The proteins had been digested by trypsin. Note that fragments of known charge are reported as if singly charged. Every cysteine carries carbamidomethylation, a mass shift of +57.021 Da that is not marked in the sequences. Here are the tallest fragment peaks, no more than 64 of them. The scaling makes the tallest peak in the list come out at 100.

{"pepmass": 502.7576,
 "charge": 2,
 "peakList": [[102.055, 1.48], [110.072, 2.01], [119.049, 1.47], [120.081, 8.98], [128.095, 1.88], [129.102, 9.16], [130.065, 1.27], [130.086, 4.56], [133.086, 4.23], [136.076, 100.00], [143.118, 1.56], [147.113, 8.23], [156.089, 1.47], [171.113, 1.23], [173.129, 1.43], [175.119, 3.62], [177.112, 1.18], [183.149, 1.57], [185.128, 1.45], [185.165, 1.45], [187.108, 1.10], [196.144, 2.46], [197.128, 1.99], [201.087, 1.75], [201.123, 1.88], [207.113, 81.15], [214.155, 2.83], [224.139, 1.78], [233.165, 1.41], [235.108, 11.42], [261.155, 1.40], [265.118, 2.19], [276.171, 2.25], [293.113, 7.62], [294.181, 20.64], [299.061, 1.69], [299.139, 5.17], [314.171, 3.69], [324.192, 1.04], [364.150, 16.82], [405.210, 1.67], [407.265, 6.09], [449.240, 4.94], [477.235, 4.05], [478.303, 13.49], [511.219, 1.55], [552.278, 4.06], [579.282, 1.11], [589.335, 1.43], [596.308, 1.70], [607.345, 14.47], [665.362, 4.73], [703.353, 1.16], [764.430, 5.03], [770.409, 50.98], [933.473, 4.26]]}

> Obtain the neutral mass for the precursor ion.
1003.501 Da, which is the difference m/z − 1.00728 multiplied by 2.

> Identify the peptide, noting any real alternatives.
AYYEALFK (0.99)

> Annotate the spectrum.
Imm-E (102.055), Imm-F (120.081), y1-H2O (129.102), y1-NH3 (130.086), Imm-Y (136.076), y1 (147.113), internal-AL (185.128), internal-EA (201.087), a2 (207.113), b2 (235.108), internal-YE-CO (265.118), y2-H2O (276.171), internal-YE (293.113), y2 (294.181), internal-EAL (314.171), internal-YEA (364.150), y3 (407.265), internal-YEAL (477.235), y4 (478.303), y5-H2O (589.335), y5 (607.345), y6 (770.409), y7 (933.473)